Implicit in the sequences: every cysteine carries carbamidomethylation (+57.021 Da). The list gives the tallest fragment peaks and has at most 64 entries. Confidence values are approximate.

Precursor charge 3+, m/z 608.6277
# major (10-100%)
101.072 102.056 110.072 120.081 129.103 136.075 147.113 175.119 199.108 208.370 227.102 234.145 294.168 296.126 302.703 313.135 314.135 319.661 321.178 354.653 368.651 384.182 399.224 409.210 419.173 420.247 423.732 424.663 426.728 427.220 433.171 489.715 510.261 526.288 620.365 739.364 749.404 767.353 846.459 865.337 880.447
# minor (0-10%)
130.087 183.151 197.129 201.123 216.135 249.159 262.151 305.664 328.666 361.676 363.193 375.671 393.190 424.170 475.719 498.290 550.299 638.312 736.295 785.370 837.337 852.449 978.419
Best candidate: HRS[+79.9663]FQEIPESIVSSK (confidence 99%)
Modified residues: phosphorylation on S3; Mass error: -0.1 ppm; Matched intensity: 74%; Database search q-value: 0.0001; Observed mass: 1822.861 Da; Residues the ladder does not order: H1-R2, S3-Q5, S10-I11
Labelled peaks: 101.072 imm Q | 102.056 imm E | 110.072 imm H | 120.081 imm F | 129.103 y1-H2O | 130.087 y1-NH3 | 147.113 y1 | 199.108 int(PE-CO) | 201.123 int(SI) | 216.135 y2-H2O | 227.102 int(PE) | 234.145 y2 | 294.168 b2 | 296.126 int(PES-H2O) | 314.135 int(PES) | 319.661 b5-H3PO4^2 | 321.178 y3 | 363.193 b3-H3PO4 | 368.651 b5^2 | 384.182 b6-H3PO4^2 | 420.247 y4 | 423.732 y8^2 | 424.170 b6-H2O^2 | 424.663 b6-NH3^2 | 427.220 int(IPES) | 433.171 b6^2 | 489.715 b7^2 | 510.261 b4-H3PO4 | 526.288 int(PESIV) | 620.365 y6 | 638.312 b5-H3PO4 | 736.295 b5 | 749.404 y7 | 767.353 b6-H3PO4 | 837.337 a6 | 846.459 y8 | 865.337 b6 | 880.447 b7-H3PO4 | 978.419 b7

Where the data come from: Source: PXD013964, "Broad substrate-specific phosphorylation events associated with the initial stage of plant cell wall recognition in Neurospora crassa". Species sampled: Neurospora crassa. The sample: strain: FGSC 2489; genotype: wild type; medium: Vogel's salts, pre-grown on 2% sucrose; treatment: glucomannodextrins; dose: 2 mM; time: 2 minute; extract: IMAC phosphopeptide enrichment. Digested with trypsin. Note that the instrument was Q Exactive.